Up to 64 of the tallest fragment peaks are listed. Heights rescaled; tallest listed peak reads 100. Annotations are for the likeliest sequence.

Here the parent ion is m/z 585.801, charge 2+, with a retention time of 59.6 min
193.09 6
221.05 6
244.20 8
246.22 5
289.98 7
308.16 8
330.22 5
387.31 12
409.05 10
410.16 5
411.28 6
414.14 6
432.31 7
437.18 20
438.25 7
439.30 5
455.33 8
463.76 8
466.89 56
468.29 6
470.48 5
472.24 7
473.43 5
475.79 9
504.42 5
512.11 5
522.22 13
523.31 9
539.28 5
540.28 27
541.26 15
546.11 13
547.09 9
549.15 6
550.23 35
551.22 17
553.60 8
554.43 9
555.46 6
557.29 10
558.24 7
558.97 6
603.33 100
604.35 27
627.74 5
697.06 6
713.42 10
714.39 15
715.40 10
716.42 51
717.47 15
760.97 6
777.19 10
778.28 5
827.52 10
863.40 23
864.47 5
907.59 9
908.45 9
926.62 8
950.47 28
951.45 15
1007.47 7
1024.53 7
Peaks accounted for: 193.09: a2; 221.05: b2; 246.22: y2; 308.16: b3; 414.14: y3-H2O; 437.18: b4-H2O; 438.25: b4-H2O isotope; 466.89: y8-H2O(2+); 475.79: y8(2+); 540.28: a5; 550.23: b5-H2O; 557.29: y9(2+); 603.33: y5; 604.35: y5 isotope; 716.42: y6; 717.47: y6 isotope; 863.40: y7; 864.47: y7 isotope; 950.47: y8; 951.45: y8 isotope; 1007.47: b9-NH3; 1024.53: b9
Suggested sequence: GYSFLGNWVK
Reliability: near certain
Modified residues: none
Elemental formula: C57H79N13O14
Bonds covered: 7 of 9
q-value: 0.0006
Protein's organism: Trypanosoma cruzi
Stretches of unproven order: G6-W8

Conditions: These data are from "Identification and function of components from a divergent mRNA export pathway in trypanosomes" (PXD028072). The biological source of the sample is Trypanosoma cruzi Dm28c. Conditions of this sample: strain: Dm28c; treatment: pull-down bait TcSub2. The digest was prepared with trypsin. MS instrument: LTQ Orbitrap XL ETD. Fragment m/z values are accurate only to about 0.5.